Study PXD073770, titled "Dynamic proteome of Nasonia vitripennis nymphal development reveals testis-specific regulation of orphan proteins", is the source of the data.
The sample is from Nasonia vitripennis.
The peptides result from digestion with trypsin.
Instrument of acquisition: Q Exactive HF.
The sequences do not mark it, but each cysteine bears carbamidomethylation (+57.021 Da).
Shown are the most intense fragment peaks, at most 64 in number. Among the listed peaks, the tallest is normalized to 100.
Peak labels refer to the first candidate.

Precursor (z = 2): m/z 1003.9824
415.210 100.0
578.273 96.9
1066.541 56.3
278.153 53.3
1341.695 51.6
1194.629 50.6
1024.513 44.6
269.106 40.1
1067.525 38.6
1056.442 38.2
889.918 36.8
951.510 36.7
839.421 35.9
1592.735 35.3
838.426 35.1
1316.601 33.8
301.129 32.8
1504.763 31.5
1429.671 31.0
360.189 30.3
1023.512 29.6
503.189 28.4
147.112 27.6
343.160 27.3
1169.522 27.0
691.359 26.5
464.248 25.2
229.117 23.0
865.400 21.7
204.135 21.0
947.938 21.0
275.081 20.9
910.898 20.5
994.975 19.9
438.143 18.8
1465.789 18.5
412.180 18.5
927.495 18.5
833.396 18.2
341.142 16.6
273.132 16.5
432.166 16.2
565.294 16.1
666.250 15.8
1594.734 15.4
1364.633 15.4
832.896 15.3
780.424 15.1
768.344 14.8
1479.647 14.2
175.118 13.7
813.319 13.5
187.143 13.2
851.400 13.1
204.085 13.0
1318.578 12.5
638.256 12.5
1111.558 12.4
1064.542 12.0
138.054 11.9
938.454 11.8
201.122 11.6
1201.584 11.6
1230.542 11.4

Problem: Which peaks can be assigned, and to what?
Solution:
y_1 147.112
y_2 278.153
y_3 415.210
y_4 578.273
y_5 691.359
y_6 838.426
y_7 951.510
y_8 1066.541
y_9 1194.629
y_10 1341.695
y_11 1504.763
y_12++ 832.896
y_13++ 889.918
b_2 229.117
b_3 343.160
b_4 503.189
b_5 666.250
b_6 813.319
b_8 1056.442
b_9 1169.522
b_10 1316.601
b_11 1429.671
b_12 1592.735
b_13++ 865.400
a_2 201.122
a_5 638.256
p-H2O++ 994.975
int. HM 269.106
int. YH-CO 273.132
int. NC 275.081
int. YH 301.129
int. YHM 432.166
int. NCY 438.143
y_12++ M+1 833.396

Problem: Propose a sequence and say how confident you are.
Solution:
#1 LDNCYFKDIFIYHMK (prob. 0.99)

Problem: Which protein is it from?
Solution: Uncharacterized protein (100118531, A0A7M6UVR8), residues 674 to 688 (other genes whose proteins hold it: 1).

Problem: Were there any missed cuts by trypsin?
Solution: 1 altogether: after K7.

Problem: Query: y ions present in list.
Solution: y1, y2, y3, y4, y5, y6, y7, y8, y9, y10, y11, y12 and y13.

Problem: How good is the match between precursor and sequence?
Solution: The mass error is +3.6 ppm, as the calculated m/z is 1003.9788.